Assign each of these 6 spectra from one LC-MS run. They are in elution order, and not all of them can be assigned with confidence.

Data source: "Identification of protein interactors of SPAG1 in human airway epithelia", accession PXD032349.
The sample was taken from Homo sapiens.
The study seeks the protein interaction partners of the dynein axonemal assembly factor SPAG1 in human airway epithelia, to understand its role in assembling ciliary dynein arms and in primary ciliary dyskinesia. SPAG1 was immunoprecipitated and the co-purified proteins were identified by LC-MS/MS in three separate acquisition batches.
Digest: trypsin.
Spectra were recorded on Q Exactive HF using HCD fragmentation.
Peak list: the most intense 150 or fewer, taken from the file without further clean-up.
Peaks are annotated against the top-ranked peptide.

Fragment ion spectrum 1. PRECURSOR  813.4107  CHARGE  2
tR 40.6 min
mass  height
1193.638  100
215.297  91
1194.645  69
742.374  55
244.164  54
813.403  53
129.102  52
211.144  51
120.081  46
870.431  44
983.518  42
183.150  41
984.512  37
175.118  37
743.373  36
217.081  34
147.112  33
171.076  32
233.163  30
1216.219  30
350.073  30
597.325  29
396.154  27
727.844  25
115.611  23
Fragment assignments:
y_1: 147.112
y_2: 244.164
y_7: 742.374
y_8: 870.431
y_9: 983.518
y_11: 1193.638
y_11²⁺: 597.325
b_2: 217.081
y_1-H2O: 129.102
int PL-CO: 183.150
int PL: 211.144
y_7 isotope: 743.373
y_9 isotope: 984.512
y_11 isotope: 1194.645
Top candidate: ESSQPLLQGENPTPK isolated at M+1
Confidence: probable, 95%
Runners-up: none

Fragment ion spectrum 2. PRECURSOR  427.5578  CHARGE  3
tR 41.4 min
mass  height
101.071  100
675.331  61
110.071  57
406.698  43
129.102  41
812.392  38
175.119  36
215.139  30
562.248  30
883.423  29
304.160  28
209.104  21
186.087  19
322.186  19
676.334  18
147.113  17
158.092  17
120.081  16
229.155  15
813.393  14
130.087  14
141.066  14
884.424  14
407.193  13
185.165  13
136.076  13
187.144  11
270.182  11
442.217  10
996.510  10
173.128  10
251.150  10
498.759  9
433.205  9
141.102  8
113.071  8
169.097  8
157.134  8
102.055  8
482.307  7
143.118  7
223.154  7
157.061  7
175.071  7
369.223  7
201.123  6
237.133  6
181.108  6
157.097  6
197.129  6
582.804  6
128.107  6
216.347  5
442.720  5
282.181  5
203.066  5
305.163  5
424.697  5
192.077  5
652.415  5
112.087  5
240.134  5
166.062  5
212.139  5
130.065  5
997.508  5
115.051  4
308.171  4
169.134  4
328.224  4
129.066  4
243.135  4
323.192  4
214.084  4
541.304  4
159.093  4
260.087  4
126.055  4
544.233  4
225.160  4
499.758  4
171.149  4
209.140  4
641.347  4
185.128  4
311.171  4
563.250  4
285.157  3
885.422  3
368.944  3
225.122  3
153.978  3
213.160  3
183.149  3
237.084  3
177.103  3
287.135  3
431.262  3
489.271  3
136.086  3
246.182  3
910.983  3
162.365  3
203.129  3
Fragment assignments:
y_1: 175.119
y_2: 304.160
y_3: 433.205
y_4: 562.248
y_5: 675.331
y_6: 812.392
y_6²⁺: 406.698
y_7: 883.423
y_7²⁺: 442.217
y_8: 996.510
y_8²⁺: 498.759
b_1: 129.066
b_2: 186.087
b_3: 285.157
y_2-NH3: 287.135
y_4-H2O: 544.233
a_1: 101.071
a_2: 158.092
int GV-CO: 129.102
int GV: 157.097
int LA-CO: 157.134
int AH-CO: 181.108
int LA: 185.128
int VL-CO: 185.165
int AH: 209.104
int VL: 213.160
int LE-CO: 215.139
int HL-CO: 223.154
int LE-H2O: 225.122
int LE: 243.135
int HL: 251.150
int GVL: 270.182
int LAH: 322.186
Imm-E: 102.055
Imm-H: 110.071
Imm-R-NH3: 112.087
a_2 isotope: 159.093
y_2 isotope: 305.163
int LAH isotope: 323.192
y_7²⁺ isotope: 442.720
y_4 isotope: 563.250
y_5 isotope: 676.334
y_6 isotope: 813.393
y_7 isotope: 884.424
y_7 2nd isotope: 885.422
y_8 isotope: 997.508
Top candidate: [Carbamidomethyl]-AGVLAHLEEER
Confidence: probable, 85%
Runners-up: something else - outside chance, 15%

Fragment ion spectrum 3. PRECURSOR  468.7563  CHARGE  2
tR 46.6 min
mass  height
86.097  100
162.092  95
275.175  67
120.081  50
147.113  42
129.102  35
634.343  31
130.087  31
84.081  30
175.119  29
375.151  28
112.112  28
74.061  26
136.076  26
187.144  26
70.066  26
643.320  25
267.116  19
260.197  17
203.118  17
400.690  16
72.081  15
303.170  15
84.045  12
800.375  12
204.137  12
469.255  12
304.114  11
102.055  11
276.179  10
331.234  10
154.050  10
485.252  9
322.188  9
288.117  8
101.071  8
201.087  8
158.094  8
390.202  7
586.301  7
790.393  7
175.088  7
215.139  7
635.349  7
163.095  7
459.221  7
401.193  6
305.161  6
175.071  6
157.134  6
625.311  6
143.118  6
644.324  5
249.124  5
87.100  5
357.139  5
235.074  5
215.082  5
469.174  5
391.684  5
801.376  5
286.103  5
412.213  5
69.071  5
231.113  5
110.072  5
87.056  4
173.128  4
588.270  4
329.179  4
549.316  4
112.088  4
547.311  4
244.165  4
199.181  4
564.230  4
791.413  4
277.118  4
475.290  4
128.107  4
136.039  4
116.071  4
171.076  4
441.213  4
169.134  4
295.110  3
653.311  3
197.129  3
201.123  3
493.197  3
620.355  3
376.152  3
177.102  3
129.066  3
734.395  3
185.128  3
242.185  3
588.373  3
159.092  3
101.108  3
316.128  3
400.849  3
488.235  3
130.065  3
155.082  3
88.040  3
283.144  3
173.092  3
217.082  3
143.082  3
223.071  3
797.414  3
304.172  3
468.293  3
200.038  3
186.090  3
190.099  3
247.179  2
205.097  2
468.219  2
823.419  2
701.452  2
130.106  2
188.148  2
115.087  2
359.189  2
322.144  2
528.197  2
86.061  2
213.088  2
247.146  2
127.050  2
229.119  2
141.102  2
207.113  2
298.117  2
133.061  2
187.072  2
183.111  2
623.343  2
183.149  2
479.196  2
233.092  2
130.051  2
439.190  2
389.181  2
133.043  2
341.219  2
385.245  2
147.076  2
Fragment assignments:
y_1: 147.113
y_2: 260.197
y_3: 331.234
y_5: 547.311
y_6: 634.343
b_2: 303.170
b_3: 390.202
b_7: 790.393
y_1-H2O: 129.102
y_1-NH3: 130.087
y_2-H2O: 242.185
b_4-H2O: 459.221
b_5-H2O: 588.270
a_1: 112.112
a_2: 275.175
int SSE-H2O: 286.103
int SEA: 288.117
int SSE: 304.114
int SSEA: 375.151
Imm-E-H2O: 84.045
Imm-K-NH3: 84.081
Imm-L/I: 86.097
Imm-K: 101.108
Imm-E: 102.055
Imm-Y: 136.076
Imm-L/I isotope: 87.100
a_2 isotope: 276.179
b_2 isotope: 304.172
int SSEA isotope: 376.152
y_6 isotope: 635.349
Top candidate: [Delta:H(2)C(2)]-IYSSEAIK
Confidence: probable, 90%
Runners-up: none

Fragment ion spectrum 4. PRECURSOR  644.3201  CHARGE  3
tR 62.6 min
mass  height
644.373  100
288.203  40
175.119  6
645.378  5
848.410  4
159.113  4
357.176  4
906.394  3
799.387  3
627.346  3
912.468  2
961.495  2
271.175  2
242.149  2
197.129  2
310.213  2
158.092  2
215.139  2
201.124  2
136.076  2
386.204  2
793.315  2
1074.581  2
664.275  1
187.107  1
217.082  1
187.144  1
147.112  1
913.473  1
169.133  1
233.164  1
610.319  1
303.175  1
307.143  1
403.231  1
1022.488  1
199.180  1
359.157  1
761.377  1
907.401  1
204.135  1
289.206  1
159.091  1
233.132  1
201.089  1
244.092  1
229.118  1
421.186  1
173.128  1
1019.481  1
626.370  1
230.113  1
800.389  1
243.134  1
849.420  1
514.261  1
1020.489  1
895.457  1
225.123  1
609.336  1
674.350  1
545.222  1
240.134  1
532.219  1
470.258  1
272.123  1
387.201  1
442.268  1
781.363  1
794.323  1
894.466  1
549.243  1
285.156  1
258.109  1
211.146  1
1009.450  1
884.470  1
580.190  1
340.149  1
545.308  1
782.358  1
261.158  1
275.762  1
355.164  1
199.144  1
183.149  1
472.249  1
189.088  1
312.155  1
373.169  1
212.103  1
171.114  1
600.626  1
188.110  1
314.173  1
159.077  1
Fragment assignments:
y_1: 147.112
y_2: 307.143
y_3: 421.186
y_4: 549.243
y_5: 664.275
y_6: 793.315
y_7: 906.394
y_8: 1019.481
b_1: 171.114
b_6: 799.387
b_7: 912.468
y_4-NH3: 532.219
b_6-H2O: 781.363
b_7-H2O: 894.466
a_7: 884.470
y_6 isotope: 794.323
b_6 isotope: 800.389
y_7 isotope: 907.401
b_7 isotope: 913.473
y_8 isotope: 1020.489
Top candidate: [Acetyl]-KLEEEQIILEDQNC[Carbamidomethyl]K
Confidence: uncertain, 40%
Runners-up: something else - uncertain, 60%

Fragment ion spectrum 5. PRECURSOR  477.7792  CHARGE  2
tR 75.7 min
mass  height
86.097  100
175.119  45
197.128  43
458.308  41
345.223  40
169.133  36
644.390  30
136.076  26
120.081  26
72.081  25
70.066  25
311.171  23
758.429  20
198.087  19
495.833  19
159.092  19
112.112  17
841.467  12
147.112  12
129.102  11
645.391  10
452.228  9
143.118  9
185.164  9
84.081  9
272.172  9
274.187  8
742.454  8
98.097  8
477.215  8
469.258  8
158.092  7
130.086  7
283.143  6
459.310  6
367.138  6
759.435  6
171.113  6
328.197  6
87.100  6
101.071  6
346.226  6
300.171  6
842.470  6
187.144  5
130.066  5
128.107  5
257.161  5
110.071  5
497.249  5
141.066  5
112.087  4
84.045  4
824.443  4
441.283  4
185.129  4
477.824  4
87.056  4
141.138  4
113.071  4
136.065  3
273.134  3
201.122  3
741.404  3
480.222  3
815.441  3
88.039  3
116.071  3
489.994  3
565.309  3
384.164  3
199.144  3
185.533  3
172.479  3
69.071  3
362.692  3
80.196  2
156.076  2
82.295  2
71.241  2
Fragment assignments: none made
Top candidate: unknown

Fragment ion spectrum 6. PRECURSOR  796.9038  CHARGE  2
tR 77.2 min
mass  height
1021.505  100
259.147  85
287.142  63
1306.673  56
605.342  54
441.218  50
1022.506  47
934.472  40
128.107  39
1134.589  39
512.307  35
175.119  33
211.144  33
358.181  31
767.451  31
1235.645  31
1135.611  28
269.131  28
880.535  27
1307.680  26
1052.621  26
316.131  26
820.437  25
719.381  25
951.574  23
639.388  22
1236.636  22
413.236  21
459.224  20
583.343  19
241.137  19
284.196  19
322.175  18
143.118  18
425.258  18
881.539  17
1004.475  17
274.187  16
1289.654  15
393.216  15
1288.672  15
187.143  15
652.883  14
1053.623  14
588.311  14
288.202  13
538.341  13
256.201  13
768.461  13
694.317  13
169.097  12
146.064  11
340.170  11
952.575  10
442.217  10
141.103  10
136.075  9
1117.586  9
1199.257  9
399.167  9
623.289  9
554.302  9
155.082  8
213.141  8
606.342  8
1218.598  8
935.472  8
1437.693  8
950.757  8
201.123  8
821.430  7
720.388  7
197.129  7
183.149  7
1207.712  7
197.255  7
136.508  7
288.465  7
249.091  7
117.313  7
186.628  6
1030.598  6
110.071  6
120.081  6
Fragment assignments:
y_1: 175.119
y_2: 274.187
y_5: 605.342
y_6: 719.381
y_7: 820.437
y_8: 934.472
y_9: 1021.505
y_10: 1134.589
y_11: 1235.645
y_12: 1306.673
b_2: 287.142
b_3: 358.181
b_4: 459.224
y_5-NH3: 588.311
y_9-NH3: 1004.475
y_11-NH3: 1218.598
y_12-H2O: 1288.672
y_12-NH3: 1289.654
b_2-H2O: 269.131
b_3-H2O: 340.170
b_4-H2O: 441.218
b_5-H2O: 554.302
a_1: 128.107
a_2: 259.147
int LS: 201.123
Imm-F: 120.081
b_4-H2O isotope: 442.217
y_5 isotope: 606.342
y_6 isotope: 720.388
y_8 isotope: 935.472
y_9 isotope: 1022.506
y_12 isotope: 1307.680
Top candidate: [Acetyl]-LMATLSNTNPSFVR
Confidence: favoured, 65%
Runners-up: something else - outside chance, 35%